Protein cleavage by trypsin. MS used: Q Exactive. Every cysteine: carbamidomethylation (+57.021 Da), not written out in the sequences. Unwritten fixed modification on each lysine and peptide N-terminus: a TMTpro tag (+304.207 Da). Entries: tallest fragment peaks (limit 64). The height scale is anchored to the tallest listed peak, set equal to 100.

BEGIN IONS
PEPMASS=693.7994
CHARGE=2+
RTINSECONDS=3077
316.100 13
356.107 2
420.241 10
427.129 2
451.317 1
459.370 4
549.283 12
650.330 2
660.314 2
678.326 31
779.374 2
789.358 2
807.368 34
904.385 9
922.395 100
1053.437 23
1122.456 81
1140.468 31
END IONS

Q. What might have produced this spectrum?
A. DEEEDMSLD (firm)

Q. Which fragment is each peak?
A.
b5 922.395
b7-H2O 1122.456
b4 807.368
b7 1140.468
b3 678.326
b6 1053.437
b2 549.283
b1 420.241
b5-H2O 904.385
b4-H2O 789.358
a3 650.330
a4 779.374
b3-H2O 660.314